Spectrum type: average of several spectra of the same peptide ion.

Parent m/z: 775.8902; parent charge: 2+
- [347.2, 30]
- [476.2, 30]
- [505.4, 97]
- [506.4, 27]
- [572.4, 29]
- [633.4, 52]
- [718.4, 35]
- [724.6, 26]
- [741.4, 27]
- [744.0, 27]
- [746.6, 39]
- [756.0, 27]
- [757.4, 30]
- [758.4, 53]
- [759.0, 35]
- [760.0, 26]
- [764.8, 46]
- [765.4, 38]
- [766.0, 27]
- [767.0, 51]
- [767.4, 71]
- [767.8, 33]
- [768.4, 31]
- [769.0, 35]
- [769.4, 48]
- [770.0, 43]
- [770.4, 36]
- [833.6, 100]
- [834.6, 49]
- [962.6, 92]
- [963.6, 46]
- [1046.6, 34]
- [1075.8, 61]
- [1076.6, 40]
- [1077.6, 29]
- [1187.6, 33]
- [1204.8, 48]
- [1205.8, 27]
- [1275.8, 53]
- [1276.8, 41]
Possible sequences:
1. M[Oxidation]QAELESLQGTVTK: very strong
PTMs: oxidation on M1; Calculated monoisotopic mass: 1549.7658 Da; Cleavages seen: 8 of 13; Stretches of unproven order: M1-Q2, G10-K14
Peak assignments:
- b3+, 347.2
- b4+, 476.2
- y5+, 505.4
- y5+ 13C, 506.4
- b5-NH3+, 572.4
- y6+, 633.4
- b6+, 718.4
- y7+, 746.6
- parent-H2O++, 767.0
- y8+, 833.6
- y8+ 13C, 834.6
- y9+, 962.6
- y9+ 13C, 963.6
- b9+, 1046.6
- y10+, 1075.8
- y11+, 1204.8
- y11+ 13C, 1205.8
- y12+, 1275.8
- y12+ 13C, 1276.8

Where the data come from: This sample is of Danio rerio origin. MS/MS fragmentation: CID. MS2 resolution: low (0.5 m/z tolerance).